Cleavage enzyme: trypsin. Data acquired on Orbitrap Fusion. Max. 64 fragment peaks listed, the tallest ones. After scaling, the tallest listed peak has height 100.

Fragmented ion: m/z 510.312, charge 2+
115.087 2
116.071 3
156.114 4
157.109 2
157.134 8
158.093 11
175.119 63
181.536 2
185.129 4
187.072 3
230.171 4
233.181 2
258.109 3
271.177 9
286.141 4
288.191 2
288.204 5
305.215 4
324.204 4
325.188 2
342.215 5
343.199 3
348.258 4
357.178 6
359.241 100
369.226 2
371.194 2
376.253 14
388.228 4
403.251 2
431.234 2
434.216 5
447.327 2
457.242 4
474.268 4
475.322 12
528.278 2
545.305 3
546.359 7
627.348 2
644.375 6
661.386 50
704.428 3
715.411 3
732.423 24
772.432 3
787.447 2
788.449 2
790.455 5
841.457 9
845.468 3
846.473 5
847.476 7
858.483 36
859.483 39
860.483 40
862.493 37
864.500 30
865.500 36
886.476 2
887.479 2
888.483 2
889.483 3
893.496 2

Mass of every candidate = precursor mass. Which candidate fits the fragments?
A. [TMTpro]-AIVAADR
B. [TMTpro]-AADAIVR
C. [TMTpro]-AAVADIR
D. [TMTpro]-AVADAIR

[TMTpro]-AVADAIR (D). Counting the matched b and y ions gives 3 for A, 3 for B, 7 for C and 11 for D.

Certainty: confident
Peak annotations: 157.109 = y1-H2O, 157.134 = int AI-CO, 158.093 = y1-NH3, 175.119 = y1, 185.129 = int AI, 187.072 = int AD, 258.109 = int ADA, 271.177 = y2-NH3, 286.141 = int VAD, 288.204 = y2, 305.215 = cleaved tag, 342.215 = y3-NH3, 348.258 = a1, 357.178 = int VADA, 359.241 = y3, 371.194 = int ADAI, 376.253 = b1, 447.327 = a2, 457.242 = y4-NH3, 474.268 = y4, 475.322 = b2, 528.278 = y5-NH3, 545.305 = y5, 546.359 = b3, 627.348 = y6-NH3, 644.375 = y6, 661.386 = b4, 704.428 = a5, 732.423 = b5